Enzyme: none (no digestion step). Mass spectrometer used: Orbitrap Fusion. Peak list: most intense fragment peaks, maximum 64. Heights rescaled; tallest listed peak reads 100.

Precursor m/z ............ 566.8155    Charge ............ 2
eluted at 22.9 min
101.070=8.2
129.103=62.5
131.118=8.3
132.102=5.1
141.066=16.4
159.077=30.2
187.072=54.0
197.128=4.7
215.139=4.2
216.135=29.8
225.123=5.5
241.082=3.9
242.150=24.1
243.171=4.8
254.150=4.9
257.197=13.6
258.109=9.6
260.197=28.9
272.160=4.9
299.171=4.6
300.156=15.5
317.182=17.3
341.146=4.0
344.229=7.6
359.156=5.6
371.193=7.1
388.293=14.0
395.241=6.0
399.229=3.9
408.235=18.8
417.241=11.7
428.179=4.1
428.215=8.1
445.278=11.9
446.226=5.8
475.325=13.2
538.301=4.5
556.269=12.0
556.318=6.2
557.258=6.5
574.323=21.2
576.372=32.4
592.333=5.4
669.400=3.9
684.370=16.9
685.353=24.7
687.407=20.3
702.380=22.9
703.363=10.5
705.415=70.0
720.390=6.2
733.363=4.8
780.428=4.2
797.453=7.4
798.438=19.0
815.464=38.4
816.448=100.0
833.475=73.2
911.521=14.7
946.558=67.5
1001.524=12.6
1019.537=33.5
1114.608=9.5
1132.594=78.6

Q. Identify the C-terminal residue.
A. Leucine or isoleucine, i.e. L/I.

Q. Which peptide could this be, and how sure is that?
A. GEIQETSKKI, probability 99%

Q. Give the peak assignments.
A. 101.070: imm(Q); 132.102: y_1; 159.077: a_2; 187.072: b_2; 216.135: internal-SK; 242.150: internal-IQ; 243.171: y_2-NH3; 257.197: internal-KK; 258.109: internal-QE; 260.197: y_2; 272.160: a_3; 299.171: internal-TSK-H2O; 300.156: b_3; 317.182: internal-TSK; 341.146: internal-QET-H2O; 344.229: internal-SKK; 359.156: internal-QET; 371.193: internal-EIQ; 388.293: y_3; 408.235: y_7-H2O^2; 417.241: y_7^2; 428.215: b_4; 445.278: internal-TSKK; 446.226: internal-ETSK; 475.325: y_4; 538.301: y_9^2; 557.258: b_5; 576.372: y_5; 687.407: y_6-H2O; 705.415: y_6; 815.464: y_7-H2O; 816.448: y_7-NH3; 833.475: y_7; 946.558: y_8; 1001.524: b_9